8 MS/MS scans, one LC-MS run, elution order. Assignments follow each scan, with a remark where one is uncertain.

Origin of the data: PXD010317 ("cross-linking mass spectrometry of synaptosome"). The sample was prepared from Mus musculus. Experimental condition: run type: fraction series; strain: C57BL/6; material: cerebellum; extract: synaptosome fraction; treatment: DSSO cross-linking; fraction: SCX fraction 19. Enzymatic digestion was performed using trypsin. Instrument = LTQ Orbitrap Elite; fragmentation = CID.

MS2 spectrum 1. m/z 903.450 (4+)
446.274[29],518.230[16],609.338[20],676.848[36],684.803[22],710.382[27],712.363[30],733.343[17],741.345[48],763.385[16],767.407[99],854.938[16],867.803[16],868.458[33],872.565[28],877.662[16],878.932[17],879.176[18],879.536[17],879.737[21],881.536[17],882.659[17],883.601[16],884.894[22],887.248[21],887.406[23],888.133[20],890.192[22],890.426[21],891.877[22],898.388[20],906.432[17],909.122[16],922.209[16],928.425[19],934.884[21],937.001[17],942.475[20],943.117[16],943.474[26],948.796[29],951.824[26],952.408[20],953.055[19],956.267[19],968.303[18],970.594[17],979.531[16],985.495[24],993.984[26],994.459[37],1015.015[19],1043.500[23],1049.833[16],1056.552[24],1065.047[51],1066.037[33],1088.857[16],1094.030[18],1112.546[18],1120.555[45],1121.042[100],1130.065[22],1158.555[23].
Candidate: unknown

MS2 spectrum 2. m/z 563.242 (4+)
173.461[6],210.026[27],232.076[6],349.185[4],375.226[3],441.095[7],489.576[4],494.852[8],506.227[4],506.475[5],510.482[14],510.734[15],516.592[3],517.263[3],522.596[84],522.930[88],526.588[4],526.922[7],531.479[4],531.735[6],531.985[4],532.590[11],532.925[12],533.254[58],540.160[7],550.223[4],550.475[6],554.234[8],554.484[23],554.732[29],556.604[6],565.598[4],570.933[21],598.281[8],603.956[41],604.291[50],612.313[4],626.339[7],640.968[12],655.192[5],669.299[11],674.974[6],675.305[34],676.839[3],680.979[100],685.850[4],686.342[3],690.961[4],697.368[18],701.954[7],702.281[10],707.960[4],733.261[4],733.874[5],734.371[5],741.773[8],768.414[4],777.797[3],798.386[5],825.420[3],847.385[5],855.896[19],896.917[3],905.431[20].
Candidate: none found

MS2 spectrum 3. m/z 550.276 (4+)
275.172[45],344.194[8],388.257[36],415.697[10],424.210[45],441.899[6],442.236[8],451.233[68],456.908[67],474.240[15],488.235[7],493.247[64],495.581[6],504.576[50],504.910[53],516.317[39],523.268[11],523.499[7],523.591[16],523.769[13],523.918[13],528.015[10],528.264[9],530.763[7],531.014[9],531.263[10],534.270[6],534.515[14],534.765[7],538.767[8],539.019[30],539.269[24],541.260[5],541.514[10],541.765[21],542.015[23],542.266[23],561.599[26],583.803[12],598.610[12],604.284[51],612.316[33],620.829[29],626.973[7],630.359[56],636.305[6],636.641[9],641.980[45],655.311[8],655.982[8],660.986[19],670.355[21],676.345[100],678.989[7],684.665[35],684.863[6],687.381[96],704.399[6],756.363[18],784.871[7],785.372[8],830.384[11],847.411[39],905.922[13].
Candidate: not identified

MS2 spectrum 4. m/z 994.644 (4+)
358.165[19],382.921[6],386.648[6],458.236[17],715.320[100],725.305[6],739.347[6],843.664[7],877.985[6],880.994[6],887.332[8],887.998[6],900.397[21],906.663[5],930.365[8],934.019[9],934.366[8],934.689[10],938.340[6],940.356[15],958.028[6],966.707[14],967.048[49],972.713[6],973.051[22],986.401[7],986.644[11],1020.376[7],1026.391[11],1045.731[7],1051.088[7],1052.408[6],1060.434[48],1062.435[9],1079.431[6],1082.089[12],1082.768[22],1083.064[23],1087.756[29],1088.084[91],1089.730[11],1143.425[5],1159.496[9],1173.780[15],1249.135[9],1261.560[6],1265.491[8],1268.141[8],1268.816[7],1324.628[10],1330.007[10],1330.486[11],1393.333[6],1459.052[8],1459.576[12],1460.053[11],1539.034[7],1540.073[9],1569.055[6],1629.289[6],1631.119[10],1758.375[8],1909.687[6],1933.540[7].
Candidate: C(cam)PC(cam)QNGGVC(cam)HHVTGEC(cam)SC(cam)PSGWMGTVC(cam)GQPC(cam)PEGR (0.60)
Fragment annotation:
y4: 458.236
y6: 715.320
y6^2+: 358.165
y8: 900.397
y9: 1060.434
y10: 1159.496
y33^4+: 930.365
b23^2+: 1330.007
b26^3+: 972.713
b29^2+: 1631.119
b29^3+: 1087.756
b29^3+ isotope: 1088.084

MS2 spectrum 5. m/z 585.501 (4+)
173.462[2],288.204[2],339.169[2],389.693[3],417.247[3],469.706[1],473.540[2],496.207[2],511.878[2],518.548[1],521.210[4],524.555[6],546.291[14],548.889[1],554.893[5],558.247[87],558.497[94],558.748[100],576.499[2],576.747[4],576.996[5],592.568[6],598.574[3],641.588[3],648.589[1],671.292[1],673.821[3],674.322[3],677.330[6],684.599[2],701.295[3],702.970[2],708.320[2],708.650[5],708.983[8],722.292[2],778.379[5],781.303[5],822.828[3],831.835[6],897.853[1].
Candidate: no peptide assigned

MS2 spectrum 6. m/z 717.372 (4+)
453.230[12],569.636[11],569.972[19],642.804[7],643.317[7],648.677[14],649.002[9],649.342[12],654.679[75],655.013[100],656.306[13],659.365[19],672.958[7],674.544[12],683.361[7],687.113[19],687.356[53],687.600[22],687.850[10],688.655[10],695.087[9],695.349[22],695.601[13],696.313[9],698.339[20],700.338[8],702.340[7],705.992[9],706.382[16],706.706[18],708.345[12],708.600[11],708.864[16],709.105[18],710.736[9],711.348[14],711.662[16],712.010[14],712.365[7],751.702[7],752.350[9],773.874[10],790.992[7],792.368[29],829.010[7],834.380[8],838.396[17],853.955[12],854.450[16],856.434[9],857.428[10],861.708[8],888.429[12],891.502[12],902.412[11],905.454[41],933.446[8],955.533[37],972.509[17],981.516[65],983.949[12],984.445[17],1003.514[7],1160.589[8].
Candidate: unidentified

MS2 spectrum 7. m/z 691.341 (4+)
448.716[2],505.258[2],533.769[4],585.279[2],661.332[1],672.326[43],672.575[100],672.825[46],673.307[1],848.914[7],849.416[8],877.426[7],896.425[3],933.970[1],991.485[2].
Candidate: no peptide assigned

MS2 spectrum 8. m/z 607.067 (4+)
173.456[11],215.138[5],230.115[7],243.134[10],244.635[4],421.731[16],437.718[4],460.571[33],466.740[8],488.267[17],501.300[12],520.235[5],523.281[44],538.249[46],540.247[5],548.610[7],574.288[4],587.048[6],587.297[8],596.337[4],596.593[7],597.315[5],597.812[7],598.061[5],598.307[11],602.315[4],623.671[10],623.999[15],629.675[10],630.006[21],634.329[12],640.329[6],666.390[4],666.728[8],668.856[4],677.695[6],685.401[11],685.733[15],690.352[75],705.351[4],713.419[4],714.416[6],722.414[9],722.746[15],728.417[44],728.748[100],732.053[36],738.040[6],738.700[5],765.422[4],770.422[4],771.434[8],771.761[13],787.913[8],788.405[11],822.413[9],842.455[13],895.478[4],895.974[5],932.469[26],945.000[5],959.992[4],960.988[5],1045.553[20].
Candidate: unidentified